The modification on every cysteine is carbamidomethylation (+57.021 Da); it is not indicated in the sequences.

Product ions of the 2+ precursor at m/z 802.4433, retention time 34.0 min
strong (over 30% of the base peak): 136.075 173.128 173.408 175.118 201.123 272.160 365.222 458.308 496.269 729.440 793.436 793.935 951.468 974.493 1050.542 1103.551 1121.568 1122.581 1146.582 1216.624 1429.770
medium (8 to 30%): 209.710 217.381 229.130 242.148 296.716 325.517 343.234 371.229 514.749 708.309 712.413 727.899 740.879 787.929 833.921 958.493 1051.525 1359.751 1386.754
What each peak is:
- 175.118: y1 +R
- 458.308: y4 +IVA
- 729.440: y6 +RD
- 496.269: y8++ +FN(deam)
- 201.123: b2 +SL
- 272.160: b3 +A
- 371.229: b4 +V
- 1146.582: b10
- 1429.770: b13 +IVA
- 229.130: y2-NH3
- 712.413: y6-NH3
- 974.493: y8-NH3
- 1103.551: y9-NH3
- 1216.624: y10-NH3
- 173.128: a2
- 343.234: a4
- 793.436: prec-H2O++
- 793.935: prec-NH3++
Peptide matches:
* SLAVIEFN(deam)RDIVAR (99%)
PTMs: deamidation on N8
Elemental formula: C71H118N20O22
Matched intensity: 58%
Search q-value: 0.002
Species: Ferrimicrobium acidiphilum
Observed mass: 1602.872 Da
Residues whose order the peaks leave open: S1-L2, I5-E6, F7-N8, R9-D10, I11-A13

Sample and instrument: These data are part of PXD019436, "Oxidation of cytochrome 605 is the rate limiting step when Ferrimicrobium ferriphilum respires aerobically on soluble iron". Species of origin: Ferrimicrobium acidiphilum DSM 19497. Recorded for this sample: strain: DSM 19497; material: cells. Digestion was done with trypsin. How were the spectra acquired? On Orbitrap Fusion, using HCD.